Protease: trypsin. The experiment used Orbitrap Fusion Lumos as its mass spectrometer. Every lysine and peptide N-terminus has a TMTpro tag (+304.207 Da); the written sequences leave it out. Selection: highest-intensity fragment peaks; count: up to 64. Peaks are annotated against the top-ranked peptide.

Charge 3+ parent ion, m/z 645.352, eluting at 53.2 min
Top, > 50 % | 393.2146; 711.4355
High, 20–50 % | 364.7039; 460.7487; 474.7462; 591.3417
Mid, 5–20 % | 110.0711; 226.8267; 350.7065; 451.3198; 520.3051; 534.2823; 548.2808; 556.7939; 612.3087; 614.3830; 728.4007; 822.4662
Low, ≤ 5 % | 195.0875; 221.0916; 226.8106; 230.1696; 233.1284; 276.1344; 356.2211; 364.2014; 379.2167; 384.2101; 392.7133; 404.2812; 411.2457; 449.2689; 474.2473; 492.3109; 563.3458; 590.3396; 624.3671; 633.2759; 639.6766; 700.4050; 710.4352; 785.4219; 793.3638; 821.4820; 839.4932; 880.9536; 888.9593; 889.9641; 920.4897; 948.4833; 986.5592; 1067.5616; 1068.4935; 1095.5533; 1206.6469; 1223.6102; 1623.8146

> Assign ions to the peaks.
451.3198 -> y1, 614.3830 -> y2, 711.4355 -> y3, 356.2211 -> y3++, 839.4932 -> y4, 986.5592 -> y5, 1206.6469 -> y7, 449.2689 -> b2, 520.3051 -> b3, 591.3417 -> b4, 728.4007 -> b5, 364.7039 -> b5++, 785.4219 -> b6, 393.2146 -> b6++, 948.4833 -> b7, 474.7462 -> b7++, 1095.5533 -> b8, 548.2808 -> b8++, 1223.6102 -> b9, 612.3087 -> b9++, 821.4820 -> y4-H2O, 822.4662 -> y4-NH3, 384.2101 -> b6-H2O++, 492.3109 -> a3, 563.3458 -> a4, 700.4050 -> a5, 920.4897 -> a7, 1067.5616 -> a8, 639.6766 -> parent-NH3+++, 195.0875 -> int(HG), 221.0916 -> int(GY), 276.1344 -> int(FQ), 110.0711 -> H immonium

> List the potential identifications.
GSAAHGYFQPYK
Posterior probability: 0.99
Other candidates: none

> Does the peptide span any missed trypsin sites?
No, none.